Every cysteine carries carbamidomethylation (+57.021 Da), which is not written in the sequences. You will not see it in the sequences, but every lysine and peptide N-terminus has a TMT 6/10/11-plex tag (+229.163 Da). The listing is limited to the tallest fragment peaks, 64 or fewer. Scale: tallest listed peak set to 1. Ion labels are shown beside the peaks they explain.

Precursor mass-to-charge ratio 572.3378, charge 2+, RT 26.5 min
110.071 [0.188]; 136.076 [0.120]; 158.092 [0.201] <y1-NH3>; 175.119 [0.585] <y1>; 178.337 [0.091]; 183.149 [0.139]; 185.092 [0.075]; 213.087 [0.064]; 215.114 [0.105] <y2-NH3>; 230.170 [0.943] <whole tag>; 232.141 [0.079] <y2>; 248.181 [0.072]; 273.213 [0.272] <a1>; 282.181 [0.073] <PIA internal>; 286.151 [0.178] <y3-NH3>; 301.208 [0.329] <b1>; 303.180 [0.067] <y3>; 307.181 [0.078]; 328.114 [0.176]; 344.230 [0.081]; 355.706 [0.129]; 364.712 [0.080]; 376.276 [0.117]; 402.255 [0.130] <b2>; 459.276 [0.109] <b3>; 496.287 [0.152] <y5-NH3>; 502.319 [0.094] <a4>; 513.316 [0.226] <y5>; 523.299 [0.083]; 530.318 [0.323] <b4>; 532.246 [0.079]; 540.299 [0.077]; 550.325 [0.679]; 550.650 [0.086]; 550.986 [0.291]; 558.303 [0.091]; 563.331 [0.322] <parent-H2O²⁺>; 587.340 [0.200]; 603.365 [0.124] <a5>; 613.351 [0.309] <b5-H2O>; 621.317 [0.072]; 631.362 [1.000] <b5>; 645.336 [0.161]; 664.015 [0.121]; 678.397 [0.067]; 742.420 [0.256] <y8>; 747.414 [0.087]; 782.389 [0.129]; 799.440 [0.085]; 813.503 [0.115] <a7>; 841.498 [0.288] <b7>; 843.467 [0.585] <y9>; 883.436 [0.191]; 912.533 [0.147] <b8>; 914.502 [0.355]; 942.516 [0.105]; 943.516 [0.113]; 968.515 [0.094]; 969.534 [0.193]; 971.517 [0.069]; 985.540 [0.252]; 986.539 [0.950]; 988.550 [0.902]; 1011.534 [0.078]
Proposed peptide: ATGATPIAGR
Estimated confidence: secure, 99%
Competing matches: n/a
Mods: only the fixed ones | Calculated mass: 1142.6611 Da | Matched intensity: 50% | Cleavages seen: 8 of 9 | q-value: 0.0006 | Neutral mass: 1142.661 Da | Peptide ends: one end was not made by the enzyme | Stretches of unproven order: P6-I7

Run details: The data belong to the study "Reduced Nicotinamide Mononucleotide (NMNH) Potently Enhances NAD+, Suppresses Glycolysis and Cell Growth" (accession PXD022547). Origin (species): Homo sapiens. The sample was digested using trypsin. Spectra from Orbitrap Fusion Lumos, fragmentation method HCD.